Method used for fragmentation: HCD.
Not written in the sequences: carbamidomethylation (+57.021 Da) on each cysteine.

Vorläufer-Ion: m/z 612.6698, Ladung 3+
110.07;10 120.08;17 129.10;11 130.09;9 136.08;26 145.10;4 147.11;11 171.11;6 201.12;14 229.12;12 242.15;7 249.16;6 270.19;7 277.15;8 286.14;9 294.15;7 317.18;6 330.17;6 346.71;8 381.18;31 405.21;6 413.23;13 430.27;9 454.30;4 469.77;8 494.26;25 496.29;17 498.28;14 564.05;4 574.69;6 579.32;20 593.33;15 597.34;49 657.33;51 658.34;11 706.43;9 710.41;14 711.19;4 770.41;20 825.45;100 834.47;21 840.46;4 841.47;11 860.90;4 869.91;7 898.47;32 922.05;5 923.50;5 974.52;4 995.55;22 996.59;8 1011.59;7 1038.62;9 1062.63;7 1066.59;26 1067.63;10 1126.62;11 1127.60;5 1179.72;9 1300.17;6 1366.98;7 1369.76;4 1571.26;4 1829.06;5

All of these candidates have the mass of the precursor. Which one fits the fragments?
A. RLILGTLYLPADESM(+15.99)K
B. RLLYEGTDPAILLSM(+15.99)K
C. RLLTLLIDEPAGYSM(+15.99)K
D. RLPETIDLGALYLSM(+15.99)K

D, RLPETIDLGALYLSM(+15.99)K. Ion matches (b and y): 5 for A, 6 for B, 6 for C and 18 for D.

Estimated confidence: confident
Peaks accounted for:
* 147.11 = y1 +K
* 294.15 = y2 +M(+15.99)
* 381.18 = y3 +S
* 494.26 = y4 +L
* 657.33 = y5 +Y
* 770.41 = y6 +L
* 898.47 = y8 +GA
* 840.46 = y15²⁺
* 270.19 = b2 +RL
* 496.29 = b4 +PE
* 597.34 = b5 +T
* 710.41 = b6 +I
* 825.45 = b7 +D
* 413.23 = b7²⁺
* 469.77 = b8²⁺ +L
* 995.55 = b9 +G
* 498.28 = b9²⁺
* 1066.59 = b10 +A
* 129.10 = y1-H2O
* 130.09 = y1-NH3
* 317.18 = y3-CH4SO
* 593.33 = y5-CH4SO
* 834.47 = y8-CH4SO
* 579.32 = b5-H2O
* 346.71 = b6-H2O²⁺
* 171.11 = internal-LG
* 201.12 = internal-LS
* 229.12 = internal-ID
* 242.15 = internal-LGA
* 249.16 = internal-LY-CO
* 277.15 = internal-LY
* 286.14 = internal-DLG
* 330.17 = internal-TID
* 405.21 = internal-GALY
* 136.08 = imm. Y